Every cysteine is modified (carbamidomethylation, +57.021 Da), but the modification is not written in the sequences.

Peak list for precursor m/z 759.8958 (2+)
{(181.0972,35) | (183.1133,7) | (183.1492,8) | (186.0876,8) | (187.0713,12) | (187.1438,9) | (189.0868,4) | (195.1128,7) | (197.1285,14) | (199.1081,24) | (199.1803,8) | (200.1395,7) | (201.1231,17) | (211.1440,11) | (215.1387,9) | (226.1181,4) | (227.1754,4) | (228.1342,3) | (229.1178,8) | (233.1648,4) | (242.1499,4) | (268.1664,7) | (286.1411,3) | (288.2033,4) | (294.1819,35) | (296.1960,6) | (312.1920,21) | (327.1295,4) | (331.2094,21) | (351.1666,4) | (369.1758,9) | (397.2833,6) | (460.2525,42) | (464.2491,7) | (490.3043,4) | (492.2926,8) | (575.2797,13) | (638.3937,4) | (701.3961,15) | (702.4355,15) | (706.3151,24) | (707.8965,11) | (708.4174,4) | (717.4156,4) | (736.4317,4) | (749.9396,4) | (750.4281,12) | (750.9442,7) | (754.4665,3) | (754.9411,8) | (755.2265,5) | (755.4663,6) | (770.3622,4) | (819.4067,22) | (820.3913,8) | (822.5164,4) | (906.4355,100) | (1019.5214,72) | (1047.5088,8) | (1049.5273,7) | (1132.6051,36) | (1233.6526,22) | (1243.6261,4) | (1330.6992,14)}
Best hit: STPTLLSLMDEGVR, probability 99%
Share of listed intensity explained: 70%; Backbone bonds with an ion: 10 of 13; Measured neutral mass: 1517.777 Da
Ions assigned: 181.0972 TP-18 internal, 183.1133 LS-18 internal, 187.0713 EG internal, 187.1438 TL-28 internal, 189.0868 b2, 197.1285 TL-18 internal, 199.1081 TP internal, 199.1803 LL-28 internal, 201.1231 LS internal, 215.1387 TL internal, 227.1754 LL internal, 286.1411 b3, 294.1819 PTL-18 internal, 312.1920 PTL internal, 331.2094 y3, 369.1758 b4-18, 460.2525 y4, 575.2797 y5, 706.3151 y6, 819.4067 y7, 906.4355 y8, 1019.5214 y9, 1132.6051 y10, 1233.6526 y11, 1330.6992 y12

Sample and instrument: The sample: organism: Escherichia coli prey with Bdellovibrio bacteriovorus predator; strain: B. bacteriovorus HD100 Δbd0875 on E. coli S17-1; material: empty bdelloplasts enriched by Percoll gradient; genotype: predator deletion of bd0875 (MIDAS adhesin). The digestion used trypsin. Run on Q Exactive, fragmented with HCD.